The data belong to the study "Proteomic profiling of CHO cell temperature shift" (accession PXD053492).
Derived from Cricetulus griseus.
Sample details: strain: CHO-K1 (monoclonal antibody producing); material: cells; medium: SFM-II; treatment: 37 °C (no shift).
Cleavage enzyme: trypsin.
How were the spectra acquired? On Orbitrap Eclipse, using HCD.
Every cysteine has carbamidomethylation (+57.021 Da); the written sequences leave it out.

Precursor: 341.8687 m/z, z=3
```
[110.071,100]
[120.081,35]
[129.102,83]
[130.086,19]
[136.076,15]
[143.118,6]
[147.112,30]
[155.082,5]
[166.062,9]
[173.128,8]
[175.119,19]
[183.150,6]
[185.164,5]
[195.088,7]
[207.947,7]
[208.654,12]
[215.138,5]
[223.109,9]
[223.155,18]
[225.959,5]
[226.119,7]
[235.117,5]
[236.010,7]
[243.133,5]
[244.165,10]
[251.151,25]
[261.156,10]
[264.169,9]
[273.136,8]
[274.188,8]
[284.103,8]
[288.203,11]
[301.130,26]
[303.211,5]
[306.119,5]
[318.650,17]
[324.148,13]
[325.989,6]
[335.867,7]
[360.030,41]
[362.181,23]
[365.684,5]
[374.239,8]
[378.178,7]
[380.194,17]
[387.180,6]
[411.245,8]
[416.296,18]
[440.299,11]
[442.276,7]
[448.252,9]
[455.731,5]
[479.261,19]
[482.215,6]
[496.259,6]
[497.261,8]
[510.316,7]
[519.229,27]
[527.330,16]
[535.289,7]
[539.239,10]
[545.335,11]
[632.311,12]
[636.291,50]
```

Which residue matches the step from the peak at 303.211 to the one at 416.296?
A residue mass of 113.084, that of leucine or isoleucine (L/I), matches the observed gap of 113.085.

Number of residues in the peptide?
Residue count: 8.

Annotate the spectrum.
ion	m/z
y1	147.112
y2	303.211
y3	416.296
y3^2+	208.654
y4	545.335
b2	251.151
b3	380.194
b4	479.261
y1-H2O	129.102
y1-NH3	130.086
y4-H2O	527.330
y4-H2O^2+	264.169
b3-H2O	362.181
a2	223.155
precursor-H2O^3+	335.867
imm(H)	110.071

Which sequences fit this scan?
HIEVELRK
Reliability: 99%
Other possibilities: -

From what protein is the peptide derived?
Nucleolar protein 11 isoform X5 (Nol11, A0A9J7GB79), residues 420 to 427.

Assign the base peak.
Identity of m/z 110.071: imm(H) - the immonium ion of histidine.